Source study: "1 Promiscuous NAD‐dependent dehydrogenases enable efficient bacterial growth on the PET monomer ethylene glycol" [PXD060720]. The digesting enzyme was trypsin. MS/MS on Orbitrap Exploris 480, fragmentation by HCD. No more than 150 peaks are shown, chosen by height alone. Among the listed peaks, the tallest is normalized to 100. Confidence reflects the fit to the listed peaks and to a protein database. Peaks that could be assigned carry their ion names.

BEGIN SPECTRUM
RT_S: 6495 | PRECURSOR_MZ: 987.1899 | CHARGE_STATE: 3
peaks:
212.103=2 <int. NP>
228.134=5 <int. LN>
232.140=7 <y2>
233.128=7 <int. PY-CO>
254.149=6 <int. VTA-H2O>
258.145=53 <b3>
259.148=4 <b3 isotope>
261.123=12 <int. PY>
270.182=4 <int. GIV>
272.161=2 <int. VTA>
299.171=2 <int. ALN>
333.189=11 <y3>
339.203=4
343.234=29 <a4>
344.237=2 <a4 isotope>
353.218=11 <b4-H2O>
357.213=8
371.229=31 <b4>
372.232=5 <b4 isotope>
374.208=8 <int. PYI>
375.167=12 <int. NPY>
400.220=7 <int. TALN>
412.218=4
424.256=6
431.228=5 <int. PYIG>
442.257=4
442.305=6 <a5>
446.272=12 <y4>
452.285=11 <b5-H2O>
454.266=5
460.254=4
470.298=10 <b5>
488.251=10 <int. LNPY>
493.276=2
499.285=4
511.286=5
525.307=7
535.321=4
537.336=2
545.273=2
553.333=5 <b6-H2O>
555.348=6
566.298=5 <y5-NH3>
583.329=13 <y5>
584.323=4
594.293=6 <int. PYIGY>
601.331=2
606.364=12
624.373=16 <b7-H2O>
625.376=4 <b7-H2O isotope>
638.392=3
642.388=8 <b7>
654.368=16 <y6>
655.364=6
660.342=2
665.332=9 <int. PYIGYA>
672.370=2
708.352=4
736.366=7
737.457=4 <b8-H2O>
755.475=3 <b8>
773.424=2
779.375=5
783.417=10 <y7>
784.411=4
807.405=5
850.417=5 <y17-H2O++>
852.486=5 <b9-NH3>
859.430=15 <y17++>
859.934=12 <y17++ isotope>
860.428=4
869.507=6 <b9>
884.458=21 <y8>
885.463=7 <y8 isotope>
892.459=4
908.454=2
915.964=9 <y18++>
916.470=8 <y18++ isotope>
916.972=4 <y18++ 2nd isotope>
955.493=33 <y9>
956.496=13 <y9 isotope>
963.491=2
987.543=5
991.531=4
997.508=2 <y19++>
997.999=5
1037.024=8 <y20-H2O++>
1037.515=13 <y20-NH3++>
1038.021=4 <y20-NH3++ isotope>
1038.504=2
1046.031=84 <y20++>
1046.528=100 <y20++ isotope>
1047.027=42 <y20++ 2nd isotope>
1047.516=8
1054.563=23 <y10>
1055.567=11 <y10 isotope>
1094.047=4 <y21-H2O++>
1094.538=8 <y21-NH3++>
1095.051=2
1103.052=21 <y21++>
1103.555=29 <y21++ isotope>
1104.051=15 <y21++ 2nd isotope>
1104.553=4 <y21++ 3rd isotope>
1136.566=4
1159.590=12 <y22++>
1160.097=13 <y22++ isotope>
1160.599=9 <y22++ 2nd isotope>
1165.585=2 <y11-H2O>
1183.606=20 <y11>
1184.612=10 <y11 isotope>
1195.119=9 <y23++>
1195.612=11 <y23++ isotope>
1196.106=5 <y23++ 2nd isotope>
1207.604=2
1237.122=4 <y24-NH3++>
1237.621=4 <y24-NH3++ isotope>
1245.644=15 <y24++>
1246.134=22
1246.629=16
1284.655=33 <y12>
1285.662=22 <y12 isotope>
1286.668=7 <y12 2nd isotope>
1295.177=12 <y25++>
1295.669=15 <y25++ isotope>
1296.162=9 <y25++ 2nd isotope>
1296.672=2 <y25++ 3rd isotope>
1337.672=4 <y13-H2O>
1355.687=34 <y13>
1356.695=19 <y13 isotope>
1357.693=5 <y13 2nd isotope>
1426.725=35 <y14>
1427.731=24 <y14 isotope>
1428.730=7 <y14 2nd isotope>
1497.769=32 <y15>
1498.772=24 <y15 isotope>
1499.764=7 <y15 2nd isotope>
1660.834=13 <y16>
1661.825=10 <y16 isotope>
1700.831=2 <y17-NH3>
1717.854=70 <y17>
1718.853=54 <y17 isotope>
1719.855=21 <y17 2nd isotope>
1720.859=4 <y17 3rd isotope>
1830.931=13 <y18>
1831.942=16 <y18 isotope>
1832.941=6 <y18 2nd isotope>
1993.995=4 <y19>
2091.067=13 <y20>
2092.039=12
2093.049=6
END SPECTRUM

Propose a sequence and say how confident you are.
SIGIVTALNPYIGYAAATEVATEAHLTGR (0.99)